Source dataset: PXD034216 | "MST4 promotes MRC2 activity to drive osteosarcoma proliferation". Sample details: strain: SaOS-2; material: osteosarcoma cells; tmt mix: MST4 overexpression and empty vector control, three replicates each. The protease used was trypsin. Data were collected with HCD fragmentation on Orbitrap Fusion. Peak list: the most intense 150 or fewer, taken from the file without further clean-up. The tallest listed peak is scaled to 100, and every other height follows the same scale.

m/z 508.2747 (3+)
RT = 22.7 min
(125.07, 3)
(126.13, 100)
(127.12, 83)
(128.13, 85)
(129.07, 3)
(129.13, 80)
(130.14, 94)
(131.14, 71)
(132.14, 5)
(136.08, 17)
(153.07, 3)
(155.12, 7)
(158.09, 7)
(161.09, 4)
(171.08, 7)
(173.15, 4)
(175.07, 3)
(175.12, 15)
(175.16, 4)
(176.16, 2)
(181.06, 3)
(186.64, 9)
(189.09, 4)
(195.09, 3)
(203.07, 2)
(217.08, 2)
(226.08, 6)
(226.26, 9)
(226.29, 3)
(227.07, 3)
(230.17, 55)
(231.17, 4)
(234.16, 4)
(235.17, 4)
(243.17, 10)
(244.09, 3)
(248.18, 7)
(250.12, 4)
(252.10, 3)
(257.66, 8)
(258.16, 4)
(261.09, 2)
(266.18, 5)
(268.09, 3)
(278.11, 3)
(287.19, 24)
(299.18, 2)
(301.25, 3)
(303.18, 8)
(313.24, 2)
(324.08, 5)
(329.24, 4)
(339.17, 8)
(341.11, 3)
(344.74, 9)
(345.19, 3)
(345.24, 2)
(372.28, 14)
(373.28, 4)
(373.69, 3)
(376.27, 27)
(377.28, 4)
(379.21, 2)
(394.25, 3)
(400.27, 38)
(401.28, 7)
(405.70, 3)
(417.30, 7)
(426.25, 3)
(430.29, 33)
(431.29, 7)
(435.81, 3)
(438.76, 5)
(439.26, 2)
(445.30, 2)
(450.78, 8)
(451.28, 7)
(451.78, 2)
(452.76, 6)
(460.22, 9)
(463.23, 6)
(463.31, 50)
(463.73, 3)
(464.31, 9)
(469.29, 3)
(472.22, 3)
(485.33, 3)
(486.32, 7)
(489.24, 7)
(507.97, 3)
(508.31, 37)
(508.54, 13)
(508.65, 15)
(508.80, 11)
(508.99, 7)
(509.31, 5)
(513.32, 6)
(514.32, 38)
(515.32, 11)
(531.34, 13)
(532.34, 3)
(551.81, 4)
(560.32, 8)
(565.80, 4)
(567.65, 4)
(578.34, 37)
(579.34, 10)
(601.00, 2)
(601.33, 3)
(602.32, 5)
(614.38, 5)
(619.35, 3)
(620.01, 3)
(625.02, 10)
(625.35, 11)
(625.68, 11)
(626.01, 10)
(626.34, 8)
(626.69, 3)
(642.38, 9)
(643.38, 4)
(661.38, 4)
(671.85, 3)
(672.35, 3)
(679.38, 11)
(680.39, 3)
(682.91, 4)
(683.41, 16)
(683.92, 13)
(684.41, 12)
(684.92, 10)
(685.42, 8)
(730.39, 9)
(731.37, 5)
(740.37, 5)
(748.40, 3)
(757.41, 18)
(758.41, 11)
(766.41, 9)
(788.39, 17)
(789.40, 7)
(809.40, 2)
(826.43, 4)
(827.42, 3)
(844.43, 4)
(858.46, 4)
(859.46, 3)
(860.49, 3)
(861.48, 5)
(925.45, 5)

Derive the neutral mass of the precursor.
1521.802 Da [(m/z − 1.00728) × 3].

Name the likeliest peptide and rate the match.
[TMT6plex]-GLNQDSTDSK[TMT6plex] [secure, 99%]

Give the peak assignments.
y1 376.27
y2 463.31
y3 578.34
y4 679.38
y5 766.41
b1 287.19
b2 400.27
b3 514.32
b4 642.38
b5 757.41
b6 844.43
y2-H2O 445.30
y3-H2O 560.32
y4-H2O 661.38
y5-H2O 748.40
b5-NH3 740.37
b6-H2O 826.43
a2 372.28
a3 486.32
a4 614.38
cleaved tag 230.17
reporter 126.13
reporter 127.12
reporter 128.13
reporter 129.13
reporter 130.14
reporter 131.14
reporter isotope 132.14
cleaved tag isotope 231.17
a2 isotope 373.28
y1 isotope 377.28
b2 isotope 401.28
y2 isotope 464.31
b3 isotope 515.32
y3 isotope 579.34
b4 isotope 643.38
y4 isotope 680.39
b5 isotope 758.41

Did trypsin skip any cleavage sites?
No.

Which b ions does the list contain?
b1, b2, b3, b4, b5 and b6.